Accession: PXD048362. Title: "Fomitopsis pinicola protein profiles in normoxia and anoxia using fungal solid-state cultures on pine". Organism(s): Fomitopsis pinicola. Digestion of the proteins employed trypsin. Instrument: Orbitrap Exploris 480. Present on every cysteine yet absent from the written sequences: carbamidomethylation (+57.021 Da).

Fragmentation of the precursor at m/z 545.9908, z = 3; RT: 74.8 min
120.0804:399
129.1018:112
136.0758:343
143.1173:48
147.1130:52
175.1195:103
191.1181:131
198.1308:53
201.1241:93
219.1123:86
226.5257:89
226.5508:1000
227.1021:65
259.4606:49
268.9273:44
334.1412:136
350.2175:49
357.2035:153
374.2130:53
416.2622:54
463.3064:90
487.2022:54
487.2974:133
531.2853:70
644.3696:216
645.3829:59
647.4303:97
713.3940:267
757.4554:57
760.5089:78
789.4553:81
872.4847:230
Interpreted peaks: 175.1195 [y(1) +R] | 374.2130 [y(3) +QA] | 487.2974 [y(4) +I] | 713.3940 [y(6) +PE] | 357.2035 [y(6)++] | 350.2175 [b(3) +VLH] | 463.3064 [b(4) +L] | 647.4303 [b(6) +LA] | 760.5089 [b(7) +L] | 136.0758 [Imm-Y]
Matches:
1. VLHLLALYPEIQAR, 99%
Molecular formula: C77H126N20O19
Matched intensity: 30%
Protein match: Cytochrome P450 (FOMPIDRAFT_38782, S8EK59)
Measured neutral mass: 1634.951 Da
Residues whose order the peaks leave open: V1-H3, L5-A6, P9-E10, Q12-A13
Apparently also in the isolation window: FADILDAVAR (2+, m/z 545.80): 219.1123 [b(2)] | 334.1412 [b(3)] | 416.2622 [y(4)] | 531.2853 [y(5)] | 644.3696 [y(6)] | 757.4554 [y(7)] | 872.4847 [y(8)]